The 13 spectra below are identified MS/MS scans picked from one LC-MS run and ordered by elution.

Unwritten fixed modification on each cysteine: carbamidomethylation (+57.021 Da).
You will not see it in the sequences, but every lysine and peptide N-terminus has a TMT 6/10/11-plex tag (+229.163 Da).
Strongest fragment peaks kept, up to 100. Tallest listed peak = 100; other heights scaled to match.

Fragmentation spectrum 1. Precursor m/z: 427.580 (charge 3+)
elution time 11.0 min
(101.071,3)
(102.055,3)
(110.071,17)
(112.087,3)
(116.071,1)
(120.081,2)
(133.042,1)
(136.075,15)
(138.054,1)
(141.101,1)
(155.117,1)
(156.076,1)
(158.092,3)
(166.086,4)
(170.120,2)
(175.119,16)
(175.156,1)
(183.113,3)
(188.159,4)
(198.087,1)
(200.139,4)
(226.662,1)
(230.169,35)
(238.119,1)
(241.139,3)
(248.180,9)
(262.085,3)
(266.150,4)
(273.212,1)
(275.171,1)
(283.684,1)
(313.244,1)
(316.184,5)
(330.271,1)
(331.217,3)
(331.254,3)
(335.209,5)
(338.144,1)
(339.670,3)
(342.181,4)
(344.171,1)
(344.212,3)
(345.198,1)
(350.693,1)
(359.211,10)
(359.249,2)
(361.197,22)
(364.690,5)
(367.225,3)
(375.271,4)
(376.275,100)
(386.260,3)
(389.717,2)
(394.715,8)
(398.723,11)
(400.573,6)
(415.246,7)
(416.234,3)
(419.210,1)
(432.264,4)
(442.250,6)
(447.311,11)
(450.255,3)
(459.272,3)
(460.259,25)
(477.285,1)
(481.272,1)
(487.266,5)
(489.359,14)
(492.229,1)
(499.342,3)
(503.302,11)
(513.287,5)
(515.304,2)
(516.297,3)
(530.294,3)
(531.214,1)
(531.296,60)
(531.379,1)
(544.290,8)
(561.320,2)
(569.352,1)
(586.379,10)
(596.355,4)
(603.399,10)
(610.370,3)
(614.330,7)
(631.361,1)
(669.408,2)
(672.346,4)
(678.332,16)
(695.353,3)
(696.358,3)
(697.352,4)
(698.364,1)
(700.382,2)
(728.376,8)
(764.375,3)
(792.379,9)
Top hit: ETAM[+15.9949]NIK
Estimated probability: 99%
Calculated mass: 1279.7212 Da; Cleavages seen: 6 of 6; Protein: Small ribosomal subunit protein uS13 (rpsM, A0A222EU05)
What each peak is: [(102.055, "imm(E)"), (230.169, "cleaved tag"), (262.085, "internal-M[+15.9949]N"), (331.217, "a1"), (359.211, "b1"), (359.249, "y1-NH3"), (376.275, "y1"), (432.264, "a2"), (442.250, "b2-H2O"), (460.259, "b2"), (489.359, "y2"), (503.302, "a3"), (513.287, "b3-H2O"), (531.296, "b3"), (586.379, "y3-NH3"), (603.399, "y3"), (614.330, "b4-CH4SO"), (678.332, "b4"), (728.376, "b5-CH4SO"), (764.375, "a5"), (792.379, "b5")]

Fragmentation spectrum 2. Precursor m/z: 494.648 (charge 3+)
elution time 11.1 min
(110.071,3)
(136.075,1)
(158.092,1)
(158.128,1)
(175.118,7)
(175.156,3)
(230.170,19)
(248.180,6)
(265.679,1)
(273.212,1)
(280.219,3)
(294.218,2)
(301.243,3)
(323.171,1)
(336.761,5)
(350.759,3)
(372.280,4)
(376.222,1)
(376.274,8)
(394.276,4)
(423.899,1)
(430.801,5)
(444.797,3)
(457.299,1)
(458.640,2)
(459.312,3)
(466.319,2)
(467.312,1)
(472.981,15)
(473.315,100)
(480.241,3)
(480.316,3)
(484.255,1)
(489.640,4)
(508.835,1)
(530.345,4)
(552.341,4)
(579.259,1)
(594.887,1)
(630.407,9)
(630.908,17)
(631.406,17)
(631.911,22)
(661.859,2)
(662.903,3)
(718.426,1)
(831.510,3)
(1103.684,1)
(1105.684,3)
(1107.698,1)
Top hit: KLSTAM[+15.9949]K
Estimated probability: 90%
Calculated mass: 1480.9256 Da; Cleavages seen: 6 of 6
What each peak is: [(230.170, "cleaved tag"), (294.218, "b1²⁺"), (350.759, "b2²⁺"), (376.274, "y1"), (394.276, "b3²⁺"), (444.797, "b4²⁺"), (459.312, "y2-CH4SO"), (473.315, "prec-CH4SO³⁺"), (480.316, "b5²⁺"), (530.345, "y3-CH4SO"), (718.426, "y5-CH4SO"), (831.510, "y6-CH4SO")]

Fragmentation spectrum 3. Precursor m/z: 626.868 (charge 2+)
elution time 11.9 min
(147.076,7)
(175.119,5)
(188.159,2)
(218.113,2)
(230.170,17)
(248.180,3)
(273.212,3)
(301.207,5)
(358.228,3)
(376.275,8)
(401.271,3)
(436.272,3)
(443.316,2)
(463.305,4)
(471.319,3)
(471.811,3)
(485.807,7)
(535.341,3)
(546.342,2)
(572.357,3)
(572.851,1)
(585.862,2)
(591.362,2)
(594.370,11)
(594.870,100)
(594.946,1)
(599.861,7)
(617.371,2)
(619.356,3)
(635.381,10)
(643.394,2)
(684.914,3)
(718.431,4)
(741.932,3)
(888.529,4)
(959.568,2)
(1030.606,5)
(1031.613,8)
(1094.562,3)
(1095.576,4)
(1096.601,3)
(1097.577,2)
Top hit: AGLTAM[+15.9949]SK
Estimated probability: 90%
Calculated mass: 1251.7263 Da; Cleavages seen: 7 of 7
What each peak is: [(230.170, "cleaved tag"), (273.212, "a1"), (301.207, "b1"), (358.228, "b2"), (376.275, "y1"), (443.316, "a3"), (463.305, "y2"), (471.319, "b3"), (546.342, "y3-CH4SO"), (572.357, "b4"), (594.870, "prec-CH4SO²⁺"), (643.394, "b5"), (718.431, "y5-CH4SO"), (888.529, "y7-CH4SO")]

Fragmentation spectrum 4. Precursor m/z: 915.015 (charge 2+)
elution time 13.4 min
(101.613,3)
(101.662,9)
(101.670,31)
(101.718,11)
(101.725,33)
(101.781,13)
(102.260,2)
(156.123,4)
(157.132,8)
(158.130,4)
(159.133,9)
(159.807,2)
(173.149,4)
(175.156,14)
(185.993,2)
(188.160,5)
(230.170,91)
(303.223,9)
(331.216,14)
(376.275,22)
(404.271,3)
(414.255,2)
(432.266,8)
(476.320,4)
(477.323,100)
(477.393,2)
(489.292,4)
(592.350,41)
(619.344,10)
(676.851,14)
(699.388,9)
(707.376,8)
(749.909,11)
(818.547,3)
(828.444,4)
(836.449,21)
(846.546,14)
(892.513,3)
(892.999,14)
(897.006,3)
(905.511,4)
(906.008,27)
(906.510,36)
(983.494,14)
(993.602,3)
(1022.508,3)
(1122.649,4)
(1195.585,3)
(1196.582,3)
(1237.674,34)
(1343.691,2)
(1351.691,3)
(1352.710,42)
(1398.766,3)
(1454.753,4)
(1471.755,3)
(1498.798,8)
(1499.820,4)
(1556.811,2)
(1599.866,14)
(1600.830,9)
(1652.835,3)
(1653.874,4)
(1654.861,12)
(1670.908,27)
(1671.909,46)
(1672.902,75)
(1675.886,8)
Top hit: TTGKFEDDTK
Estimated probability: 99%
Calculated mass: 1828.0187 Da; Cleavages seen: 9 of 9; Protein: ATP synthase subunit alpha (atpA, A0A222ESU1)
What each peak is: [(230.170, "cleaved tag"), (303.223, "a1"), (331.216, "b1"), (376.275, "y1"), (404.271, "a2"), (414.255, "b2-H2O"), (432.266, "b2"), (477.323, "y2"), (489.292, "b3"), (592.350, "y3"), (619.344, "b7²⁺"), (676.851, "b8²⁺"), (699.388, "y8²⁺"), (707.376, "y4"), (749.909, "y9²⁺"), (818.547, "a4"), (846.546, "b4"), (906.008, "prec-H2O²⁺"), (906.510, "prec-NH3²⁺"), (983.494, "y6"), (993.602, "b5"), (1122.649, "b6"), (1237.674, "b7"), (1352.710, "b8"), (1498.798, "y9")]

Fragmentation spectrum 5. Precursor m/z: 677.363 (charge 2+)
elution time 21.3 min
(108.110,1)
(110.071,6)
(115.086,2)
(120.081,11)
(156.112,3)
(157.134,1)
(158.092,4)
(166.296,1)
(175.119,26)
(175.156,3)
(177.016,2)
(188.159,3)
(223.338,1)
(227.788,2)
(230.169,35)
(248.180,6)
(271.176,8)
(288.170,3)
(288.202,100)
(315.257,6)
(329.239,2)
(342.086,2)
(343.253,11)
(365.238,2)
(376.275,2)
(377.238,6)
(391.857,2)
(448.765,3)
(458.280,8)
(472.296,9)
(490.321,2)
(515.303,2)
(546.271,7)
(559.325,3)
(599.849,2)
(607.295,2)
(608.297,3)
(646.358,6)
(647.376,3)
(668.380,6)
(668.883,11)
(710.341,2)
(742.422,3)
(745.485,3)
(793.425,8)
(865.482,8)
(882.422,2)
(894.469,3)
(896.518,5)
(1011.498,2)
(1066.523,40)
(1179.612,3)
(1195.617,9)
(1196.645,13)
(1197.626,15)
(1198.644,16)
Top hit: LESSFTGDLR
Estimated probability: 99%
Calculated mass: 1352.7139 Da; Cleavages seen: 8 of 9
What each peak is: [(120.081, "imm(F)"), (158.092, "y1-NH3"), (175.119, "y1"), (230.169, "cleaved tag"), (271.176, "y2-NH3"), (288.202, "y2"), (315.257, "a1"), (343.253, "b1"), (472.296, "b2"), (559.325, "b3"), (646.358, "b4"), (793.425, "b5"), (882.422, "y8"), (894.469, "b6"), (1066.523, "b8"), (1179.612, "b9")]

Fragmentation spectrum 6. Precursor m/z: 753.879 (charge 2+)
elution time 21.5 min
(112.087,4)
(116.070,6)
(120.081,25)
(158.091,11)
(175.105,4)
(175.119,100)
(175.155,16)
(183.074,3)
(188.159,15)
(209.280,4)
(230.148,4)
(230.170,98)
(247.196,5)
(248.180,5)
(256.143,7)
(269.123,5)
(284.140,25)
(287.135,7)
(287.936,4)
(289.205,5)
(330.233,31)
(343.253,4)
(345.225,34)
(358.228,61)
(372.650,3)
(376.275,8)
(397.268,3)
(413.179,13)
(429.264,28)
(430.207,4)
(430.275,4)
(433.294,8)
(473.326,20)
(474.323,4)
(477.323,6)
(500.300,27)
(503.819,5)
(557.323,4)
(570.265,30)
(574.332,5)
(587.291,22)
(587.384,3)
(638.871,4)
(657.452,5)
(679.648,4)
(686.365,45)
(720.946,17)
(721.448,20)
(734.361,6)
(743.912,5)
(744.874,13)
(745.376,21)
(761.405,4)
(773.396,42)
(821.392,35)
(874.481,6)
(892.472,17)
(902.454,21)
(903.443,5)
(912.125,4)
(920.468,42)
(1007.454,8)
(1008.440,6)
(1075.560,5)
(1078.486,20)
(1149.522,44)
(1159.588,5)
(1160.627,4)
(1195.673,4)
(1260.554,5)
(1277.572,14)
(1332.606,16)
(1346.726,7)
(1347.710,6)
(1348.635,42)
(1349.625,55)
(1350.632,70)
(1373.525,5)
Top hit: QAAGESFPWER
Estimated probability: 99%
Calculated mass: 1505.7466 Da; Cleavages seen: 8 of 10; Protein: S-adenosylmethionine synthase (metK, A0A3T1CEF6)
What each peak is: [(112.087, "imm(R-NH3)"), (120.081, "imm(F)"), (158.091, "y1-NH3"), (175.119, "y1"), (230.170, "cleaved tag"), (256.143, "internal-PW-CO"), (284.140, "internal-PW"), (287.135, "y2-NH3"), (330.233, "a1"), (358.228, "b1"), (413.179, "internal-PWE"), (429.264, "b2"), (500.300, "b3"), (557.323, "b4"), (570.265, "y4-NH3"), (587.291, "y4"), (686.365, "b5"), (734.361, "y5"), (744.874, "prec-H2O²⁺"), (745.376, "prec-H2O²⁺ isotope"), (773.396, "b6"), (821.392, "y6"), (892.472, "a7"), (902.454, "b7-H2O"), (903.443, "b7-NH3"), (920.468, "b7"), (1007.454, "y8"), (1078.486, "y9"), (1149.522, "y10")]

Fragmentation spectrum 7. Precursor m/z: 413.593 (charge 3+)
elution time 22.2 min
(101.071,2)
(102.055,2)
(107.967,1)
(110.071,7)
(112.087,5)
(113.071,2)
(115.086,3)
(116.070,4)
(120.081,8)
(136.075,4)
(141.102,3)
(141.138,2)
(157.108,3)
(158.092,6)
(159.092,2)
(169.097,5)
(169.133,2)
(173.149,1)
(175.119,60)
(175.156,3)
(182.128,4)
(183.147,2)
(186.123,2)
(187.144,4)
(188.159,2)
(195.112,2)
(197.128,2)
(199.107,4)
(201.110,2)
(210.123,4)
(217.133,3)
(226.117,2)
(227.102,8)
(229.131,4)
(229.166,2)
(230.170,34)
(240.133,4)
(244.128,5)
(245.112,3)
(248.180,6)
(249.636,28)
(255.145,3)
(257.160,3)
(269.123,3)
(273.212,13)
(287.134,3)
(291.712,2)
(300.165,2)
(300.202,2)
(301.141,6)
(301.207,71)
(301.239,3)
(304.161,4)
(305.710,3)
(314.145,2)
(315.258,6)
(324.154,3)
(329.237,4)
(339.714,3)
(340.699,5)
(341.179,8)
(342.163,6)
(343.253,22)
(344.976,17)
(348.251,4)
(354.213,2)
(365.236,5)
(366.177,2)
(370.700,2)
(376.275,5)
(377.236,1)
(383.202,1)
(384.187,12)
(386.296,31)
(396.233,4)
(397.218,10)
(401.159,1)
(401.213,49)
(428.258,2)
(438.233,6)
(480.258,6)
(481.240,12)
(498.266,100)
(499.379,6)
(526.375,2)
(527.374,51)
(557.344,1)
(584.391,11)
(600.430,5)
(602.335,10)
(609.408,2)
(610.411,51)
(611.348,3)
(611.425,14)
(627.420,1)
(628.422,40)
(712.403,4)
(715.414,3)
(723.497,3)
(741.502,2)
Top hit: ALLTLPPER
Estimated probability: 99%
Calculated mass: 1237.7597 Da; Cleavages seen: 7 of 8; Protein: DNA-directed RNA polymerase sigma-70 factor (sigT, A0A222ES86)
What each peak is: [(102.055, "imm(E)"), (112.087, "imm(R-NH3)"), (157.108, "y1-H2O"), (158.092, "y1-NH3"), (175.119, "y1"), (195.112, "internal-PP"), (199.107, "internal-PE-CO"), (201.110, "y3²⁺"), (227.102, "internal-PE"), (230.170, "cleaved tag"), (249.636, "y4²⁺"), (273.212, "a1"), (287.134, "y2-NH3"), (301.207, "b1"), (304.161, "y2"), (324.154, "internal-PPE"), (383.202, "y3-H2O"), (384.187, "y3-NH3"), (386.296, "a2"), (401.213, "y3"), (480.258, "y4-H2O"), (481.240, "y4-NH3"), (498.266, "y4"), (499.379, "a3"), (527.374, "b3"), (600.430, "a4"), (610.411, "b4-H2O"), (611.348, "y5"), (628.422, "b4"), (712.403, "y6"), (723.497, "b5-H2O"), (741.502, "b5")]

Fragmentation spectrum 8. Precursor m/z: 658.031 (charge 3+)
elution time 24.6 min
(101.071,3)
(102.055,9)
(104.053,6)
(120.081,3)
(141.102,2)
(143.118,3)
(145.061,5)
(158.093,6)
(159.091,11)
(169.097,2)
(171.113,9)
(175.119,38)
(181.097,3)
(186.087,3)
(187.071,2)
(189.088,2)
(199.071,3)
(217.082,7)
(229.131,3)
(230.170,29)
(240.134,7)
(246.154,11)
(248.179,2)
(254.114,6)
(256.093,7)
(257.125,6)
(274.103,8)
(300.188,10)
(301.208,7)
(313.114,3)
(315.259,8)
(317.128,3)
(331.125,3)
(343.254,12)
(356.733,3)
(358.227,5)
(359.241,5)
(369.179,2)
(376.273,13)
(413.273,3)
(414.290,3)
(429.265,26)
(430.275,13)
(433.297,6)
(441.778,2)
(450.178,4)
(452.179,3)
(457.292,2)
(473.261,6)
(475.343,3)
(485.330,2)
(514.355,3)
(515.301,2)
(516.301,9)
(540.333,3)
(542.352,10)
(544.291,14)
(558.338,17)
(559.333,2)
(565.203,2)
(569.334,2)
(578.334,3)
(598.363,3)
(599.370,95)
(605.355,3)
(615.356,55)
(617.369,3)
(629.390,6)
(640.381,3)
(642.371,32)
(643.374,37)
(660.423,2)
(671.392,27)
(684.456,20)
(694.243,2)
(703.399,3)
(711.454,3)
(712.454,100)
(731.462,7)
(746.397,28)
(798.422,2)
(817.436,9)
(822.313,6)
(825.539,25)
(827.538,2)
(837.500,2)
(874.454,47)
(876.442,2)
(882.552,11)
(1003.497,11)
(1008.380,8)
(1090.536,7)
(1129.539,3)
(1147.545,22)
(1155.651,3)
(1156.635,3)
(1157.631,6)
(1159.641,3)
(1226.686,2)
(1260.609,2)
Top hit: AQIGIIGSEGAMGQALAR
Estimated probability: 99%
Calculated mass: 1971.0774 Da; Cleavages seen: 17 of 17; Protein: 4-hydroxy-tetrahydrodipicolinate reductase (dapB, A0A5P6N786)
What each peak is: [(101.071, "imm(Q)"), (102.055, "imm(E)"), (104.053, "imm(M)"), (143.118, "internal-IG-CO"), (145.061, "internal-GS"), (158.093, "y1-NH3"), (171.113, "internal-IG"), (175.119, "y1"), (186.087, "internal-GQ"), (187.071, "internal-EG"), (189.088, "internal-SE-CO"), (199.071, "internal-SE-H2O"), (217.082, "internal-SE"), (229.131, "y2-NH3"), (230.170, "cleaved tag"), (246.154, "y2"), (256.093, "internal-GSE-H2O"), (257.125, "internal-GQA"), (274.103, "internal-GSE"), (301.208, "b1"), (317.128, "internal-MGQ"), (331.125, "internal-GSEG"), (359.241, "y3"), (429.265, "b2"), (430.275, "y4"), (514.355, "a3"), (542.352, "b3"), (558.338, "y5"), (599.370, "b4"), (615.356, "y6"), (684.456, "a5"), (712.454, "b5"), (746.397, "y7"), (817.436, "y8"), (825.539, "b6"), (874.454, "y9"), (882.552, "b7"), (1003.497, "y10"), (1090.536, "y11"), (1129.539, "y12-H2O"), (1147.545, "y12"), (1155.651, "b10"), (1226.686, "b11")]

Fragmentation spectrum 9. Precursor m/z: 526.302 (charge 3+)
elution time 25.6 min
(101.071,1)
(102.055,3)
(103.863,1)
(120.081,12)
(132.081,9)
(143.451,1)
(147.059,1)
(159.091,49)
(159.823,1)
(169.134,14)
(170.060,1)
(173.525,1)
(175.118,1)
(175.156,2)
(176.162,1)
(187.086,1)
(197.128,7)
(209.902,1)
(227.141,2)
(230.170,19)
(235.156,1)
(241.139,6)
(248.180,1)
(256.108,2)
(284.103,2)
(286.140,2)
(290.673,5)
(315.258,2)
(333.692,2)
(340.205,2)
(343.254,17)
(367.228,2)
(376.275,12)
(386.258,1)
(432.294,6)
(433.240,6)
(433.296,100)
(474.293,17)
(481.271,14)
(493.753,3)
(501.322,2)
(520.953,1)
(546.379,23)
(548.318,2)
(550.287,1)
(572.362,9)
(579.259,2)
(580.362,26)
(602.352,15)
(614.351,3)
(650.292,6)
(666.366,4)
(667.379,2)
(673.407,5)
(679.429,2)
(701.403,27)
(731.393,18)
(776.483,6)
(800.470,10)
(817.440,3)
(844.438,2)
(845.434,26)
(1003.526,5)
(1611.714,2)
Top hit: LMQENWIGK
Estimated probability: 99%
Calculated mass: 1575.8849 Da; Cleavages seen: 8 of 8; Protein: Leucine--tRNA ligase (leuS, A0A3T1CFA5)
What each peak is: [(101.071, "imm(Q)"), (102.055, "imm(E)"), (159.091, "imm(W)"), (230.170, "cleaved tag"), (315.258, "a1"), (343.254, "b1"), (376.275, "y1"), (433.296, "y2"), (474.293, "b2"), (546.379, "y3"), (602.352, "b3"), (731.393, "b4"), (817.440, "a5"), (845.434, "b5")]
Further peaks fit a co-eluting peptide: LTGAEVPVFGK, 3+, precursor 525.99. Ions: b3 501.322, b4 572.362, y3 580.362, y4 679.429, b5 701.403, y5 776.483, b6 800.470

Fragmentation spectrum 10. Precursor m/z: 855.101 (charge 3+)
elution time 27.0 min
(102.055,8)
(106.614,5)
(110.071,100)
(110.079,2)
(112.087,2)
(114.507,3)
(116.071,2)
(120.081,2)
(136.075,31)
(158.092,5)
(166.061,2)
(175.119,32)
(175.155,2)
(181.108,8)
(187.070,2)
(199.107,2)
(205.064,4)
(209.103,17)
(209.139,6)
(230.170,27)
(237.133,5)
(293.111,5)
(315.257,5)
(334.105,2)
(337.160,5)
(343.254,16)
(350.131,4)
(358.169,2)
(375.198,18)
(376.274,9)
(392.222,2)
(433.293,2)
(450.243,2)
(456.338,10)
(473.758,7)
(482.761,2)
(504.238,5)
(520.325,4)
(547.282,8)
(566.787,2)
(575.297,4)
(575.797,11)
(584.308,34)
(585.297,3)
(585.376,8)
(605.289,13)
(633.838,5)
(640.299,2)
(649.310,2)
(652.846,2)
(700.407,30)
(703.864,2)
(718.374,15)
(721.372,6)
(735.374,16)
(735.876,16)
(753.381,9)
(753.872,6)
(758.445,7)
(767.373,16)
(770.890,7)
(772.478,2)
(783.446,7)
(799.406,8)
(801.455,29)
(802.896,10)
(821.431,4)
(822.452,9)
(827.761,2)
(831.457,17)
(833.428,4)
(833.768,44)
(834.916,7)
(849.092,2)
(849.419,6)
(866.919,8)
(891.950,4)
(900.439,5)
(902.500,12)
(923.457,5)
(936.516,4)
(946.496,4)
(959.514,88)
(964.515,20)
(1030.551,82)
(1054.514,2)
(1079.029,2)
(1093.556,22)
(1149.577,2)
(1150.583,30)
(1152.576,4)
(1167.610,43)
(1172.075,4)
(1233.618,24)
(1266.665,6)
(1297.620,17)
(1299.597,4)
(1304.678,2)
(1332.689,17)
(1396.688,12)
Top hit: LLEDTYEGM[+15.9949]VHAGALLTEAER
Estimated probability: 99%
Calculated mass: 2562.2839 Da; Cleavages seen: 19 of 20
What each peak is: [(102.055, "imm(E)"), (110.071, "imm(H)"), (112.087, "imm(R-NH3)"), (136.075, "imm(Y)"), (158.092, "y1-NH3"), (175.119, "y1"), (181.108, "internal-HA-CO"), (187.070, "internal-EG"), (205.064, "internal-GM[+15.9949]"), (209.103, "internal-HA"), (209.139, "internal-VH-CO"), (230.170, "cleaved tag"), (237.133, "internal-VH"), (293.111, "internal-YE"), (315.257, "a1"), (334.105, "internal-EGM[+15.9949]"), (337.160, "internal-HAGA"), (343.254, "b1"), (350.131, "internal-YEG"), (358.169, "y3-NH3"), (375.198, "y3"), (456.338, "b2"), (504.238, "y4"), (575.297, "y11-H2O²⁺"), (575.797, "y11-NH3²⁺"), (584.308, "y11²⁺"), (585.376, "b3"), (605.289, "y5"), (633.838, "y12²⁺"), (700.407, "b4"), (718.374, "y6"), (735.876, "y14²⁺"), (767.373, "b11²⁺"), (783.446, "b5-H2O"), (801.455, "b5"), (802.896, "b12²⁺"), (831.457, "y7"), (833.768, "prec-CH4SO³⁺"), (849.092, "prec-H2O³⁺"), (849.419, "prec-NH3³⁺"), (866.919, "b14²⁺"), (902.500, "y8"), (923.457, "b15²⁺"), (946.496, "b6-H2O"), (959.514, "y9"), (964.515, "b6"), (1030.551, "y10"), (1093.556, "b7"), (1150.583, "b8"), (1167.610, "y11"), (1233.618, "b9-CH4SO"), (1266.665, "y12"), (1297.620, "b9"), (1332.689, "b10-CH4SO"), (1396.688, "b10")]

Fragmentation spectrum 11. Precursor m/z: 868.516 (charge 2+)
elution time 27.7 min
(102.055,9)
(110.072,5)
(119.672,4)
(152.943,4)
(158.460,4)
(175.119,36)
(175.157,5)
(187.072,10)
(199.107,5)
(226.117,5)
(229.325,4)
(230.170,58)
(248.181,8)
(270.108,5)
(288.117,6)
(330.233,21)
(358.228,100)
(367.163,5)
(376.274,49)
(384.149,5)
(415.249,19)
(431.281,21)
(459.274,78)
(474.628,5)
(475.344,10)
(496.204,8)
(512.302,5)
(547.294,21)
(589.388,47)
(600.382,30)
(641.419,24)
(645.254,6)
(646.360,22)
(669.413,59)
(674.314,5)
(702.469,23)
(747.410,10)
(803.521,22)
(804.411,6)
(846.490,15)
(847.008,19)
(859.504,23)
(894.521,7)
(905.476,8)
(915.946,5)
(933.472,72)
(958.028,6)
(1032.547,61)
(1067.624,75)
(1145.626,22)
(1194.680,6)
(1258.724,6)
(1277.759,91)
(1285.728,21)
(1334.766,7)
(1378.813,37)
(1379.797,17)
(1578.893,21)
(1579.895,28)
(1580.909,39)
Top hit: QTPIPGAIEGIAALR
Estimated probability: 90%
Calculated mass: 1735.0195 Da; Cleavages seen: 6 of 14
What each peak is: [(102.055, "imm(E)"), (175.119, "y1"), (187.072, "internal-EG"), (199.107, "internal-TP"), (226.117, "internal-PGA"), (230.170, "cleaved tag"), (330.233, "a1"), (358.228, "b1"), (431.281, "a2"), (459.274, "b2"), (600.382, "y6"), (641.419, "a4"), (669.413, "b4"), (859.504, "prec-H2O²⁺"), (894.521, "b7"), (1067.624, "y11"), (1277.759, "y13"), (1378.813, "y14")]

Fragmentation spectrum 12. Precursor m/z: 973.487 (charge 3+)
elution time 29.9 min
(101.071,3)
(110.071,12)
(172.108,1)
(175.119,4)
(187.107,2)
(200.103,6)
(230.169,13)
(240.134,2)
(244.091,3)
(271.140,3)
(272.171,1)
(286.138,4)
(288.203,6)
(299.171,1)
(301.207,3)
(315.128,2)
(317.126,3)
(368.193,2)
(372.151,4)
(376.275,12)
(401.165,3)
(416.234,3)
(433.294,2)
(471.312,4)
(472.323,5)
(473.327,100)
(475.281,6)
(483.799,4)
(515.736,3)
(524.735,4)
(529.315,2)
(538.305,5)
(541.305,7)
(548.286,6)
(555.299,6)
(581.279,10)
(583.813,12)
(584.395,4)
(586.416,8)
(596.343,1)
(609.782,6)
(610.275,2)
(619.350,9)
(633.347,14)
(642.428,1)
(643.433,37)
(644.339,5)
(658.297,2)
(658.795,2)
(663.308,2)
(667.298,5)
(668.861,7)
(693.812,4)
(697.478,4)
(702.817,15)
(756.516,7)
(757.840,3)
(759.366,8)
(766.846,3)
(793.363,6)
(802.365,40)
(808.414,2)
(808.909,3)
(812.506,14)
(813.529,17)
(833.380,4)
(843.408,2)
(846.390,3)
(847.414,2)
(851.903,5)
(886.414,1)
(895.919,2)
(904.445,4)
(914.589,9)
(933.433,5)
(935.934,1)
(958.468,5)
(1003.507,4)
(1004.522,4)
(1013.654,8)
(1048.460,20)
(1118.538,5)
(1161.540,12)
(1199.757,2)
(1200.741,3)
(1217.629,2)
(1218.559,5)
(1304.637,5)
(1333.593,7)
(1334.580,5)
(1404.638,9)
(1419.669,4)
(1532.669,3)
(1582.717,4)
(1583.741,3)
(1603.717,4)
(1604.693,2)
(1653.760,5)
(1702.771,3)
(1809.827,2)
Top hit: AVAILDHCGVAYDSVDVLQDMEIR
Estimated probability: 99%
Calculated mass: 2917.4517 Da; Cleavages seen: 20 of 23
What each peak is: [(101.071, "imm(Q)"), (110.071, "imm(H)"), (175.119, "y1"), (230.169, "cleaved tag"), (288.203, "y2"), (301.207, "b1"), (317.126, "internal-CGV"), (471.312, "b3"), (475.281, "b7²⁺"), (548.286, "y4"), (555.299, "b8²⁺"), (583.813, "b9²⁺"), (584.395, "b4"), (633.347, "b10²⁺"), (663.308, "y5"), (668.861, "b11²⁺"), (697.478, "b5"), (812.506, "b6"), (904.445, "y7"), (958.468, "b16²⁺"), (1003.507, "y8"), (1118.538, "y9"), (1217.629, "y10"), (1304.637, "y11"), (1419.669, "y12"), (1582.717, "y13"), (1653.760, "y14"), (1809.827, "y16")]

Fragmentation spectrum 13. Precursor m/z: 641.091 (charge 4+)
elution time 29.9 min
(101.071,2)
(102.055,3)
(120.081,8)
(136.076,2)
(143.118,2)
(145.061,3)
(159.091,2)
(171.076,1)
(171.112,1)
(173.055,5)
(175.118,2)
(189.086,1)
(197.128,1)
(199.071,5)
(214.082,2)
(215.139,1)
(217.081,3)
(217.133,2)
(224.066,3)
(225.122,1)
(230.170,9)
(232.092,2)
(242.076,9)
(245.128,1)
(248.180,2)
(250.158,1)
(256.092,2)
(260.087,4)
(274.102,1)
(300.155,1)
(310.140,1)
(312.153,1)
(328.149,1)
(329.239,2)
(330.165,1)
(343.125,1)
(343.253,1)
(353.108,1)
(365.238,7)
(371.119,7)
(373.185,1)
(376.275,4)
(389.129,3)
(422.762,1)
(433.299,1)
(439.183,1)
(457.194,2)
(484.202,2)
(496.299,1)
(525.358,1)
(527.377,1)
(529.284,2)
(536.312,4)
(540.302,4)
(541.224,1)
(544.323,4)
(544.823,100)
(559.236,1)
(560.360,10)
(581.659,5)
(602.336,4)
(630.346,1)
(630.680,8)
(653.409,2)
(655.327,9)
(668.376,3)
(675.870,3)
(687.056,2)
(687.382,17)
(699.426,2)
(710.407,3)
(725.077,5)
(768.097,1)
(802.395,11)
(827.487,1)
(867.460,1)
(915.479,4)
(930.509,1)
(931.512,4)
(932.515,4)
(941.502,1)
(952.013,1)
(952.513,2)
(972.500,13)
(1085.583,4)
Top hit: DGSELGLFYFDPFQRPSK
Estimated probability: 90%
Calculated mass: 2560.3368 Da; Cleavages seen: 7 of 17
What each peak is: [(101.071, "imm(Q)"), (102.055, "imm(E)"), (120.081, "imm(F)"), (136.076, "imm(Y)"), (230.170, "cleaved tag"), (256.092, "internal-GSE-H2O"), (274.102, "internal-GSE"), (300.155, "internal-ELG"), (312.153, "internal-SEL-H2O"), (330.165, "internal-SEL"), (373.185, "internal-PFQ"), (376.275, "y1"), (422.762, "y5²⁺"), (496.299, "y6²⁺"), (529.284, "internal-PFQR"), (536.312, "y7-NH3²⁺"), (544.823, "y7²⁺"), (560.360, "y3"), (602.336, "y8²⁺"), (675.870, "y9²⁺"), (827.487, "y5-NH3")]

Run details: Sample source (organism): Qipengyuania flava. The study asks how the cold-seep bacterium Erythrobacter flavus 21-3, which lacks the Sox complex, oxidises thiosulfate and makes zero-valent sulfur. TMT proteomics compared cells grown in 2216E medium with or without 40 mM thiosulfate, harvested at 18 h and 36 h, in three biological replicates. Candidate genes were then tested with knockout mutants. Experimental condition: strain: 21-3; genome: CP032228; material: cells; genotype: wild type; medium: 2216E marine broth in artificial seawater. The protein sample was treated with trypsin for digestion. Setup: Q Exactive Plus, HCD.